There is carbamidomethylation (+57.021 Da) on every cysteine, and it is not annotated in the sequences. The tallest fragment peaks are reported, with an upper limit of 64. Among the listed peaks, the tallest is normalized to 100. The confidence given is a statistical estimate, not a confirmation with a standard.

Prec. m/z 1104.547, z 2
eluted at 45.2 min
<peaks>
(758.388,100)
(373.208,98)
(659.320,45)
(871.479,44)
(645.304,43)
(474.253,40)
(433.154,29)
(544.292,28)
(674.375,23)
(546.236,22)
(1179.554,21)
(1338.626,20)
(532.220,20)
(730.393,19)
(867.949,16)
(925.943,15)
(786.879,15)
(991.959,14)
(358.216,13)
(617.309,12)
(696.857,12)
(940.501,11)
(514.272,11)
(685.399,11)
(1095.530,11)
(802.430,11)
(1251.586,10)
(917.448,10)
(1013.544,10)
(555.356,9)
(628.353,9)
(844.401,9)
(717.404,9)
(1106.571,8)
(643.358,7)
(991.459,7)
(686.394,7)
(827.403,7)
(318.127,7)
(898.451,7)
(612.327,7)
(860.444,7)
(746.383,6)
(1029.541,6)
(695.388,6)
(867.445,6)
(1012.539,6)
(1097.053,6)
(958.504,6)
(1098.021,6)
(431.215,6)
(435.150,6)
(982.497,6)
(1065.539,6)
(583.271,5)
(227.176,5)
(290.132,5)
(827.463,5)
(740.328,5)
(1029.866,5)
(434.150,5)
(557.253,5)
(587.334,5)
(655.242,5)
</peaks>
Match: IIMWDVLSADFDQSITPEK, very high
PTMs: none | Elemental formula: C100H154N22O32S | Calculated monoisotopic mass: 2207.0820 Da | Share of listed intensity explained: 64% | Bond coverage: 14 of 18 | Precursor neutral mass: 2207.079 Da
Fragment ions:
m/z 758.39: b6
m/z 373.21: y3
m/z 659.32: b5
m/z 871.48: b7
m/z 474.25: y4
m/z 433.15: internal MWD
m/z 544.29: b4
m/z 674.38: y6
m/z 546.24: internal IMWD
m/z 1179.55: y10
m/z 532.22: internal MWDV
m/z 730.39: a6
m/z 925.94: y16++
m/z 991.96: y17++ 13C
m/z 358.22: b3
m/z 940.50: b8-H2O
m/z 1095.53: precursor-H2O++
m/z 802.43: y7
m/z 917.45: y8
m/z 991.46: y17++
m/z 318.13: internal MW
m/z 1029.54: b9
m/z 958.50: b8
m/z 227.18: b2
m/z 290.13: internal MW-CO
m/z 587.33: y5

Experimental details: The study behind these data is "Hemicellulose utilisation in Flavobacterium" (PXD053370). Origin (species): Flavobacterium sp. F52. Experimental condition: material: whole cells; medium: minimal A medium with glucose. Enzyme: trypsin. These spectra were measured on Orbitrap Fusion.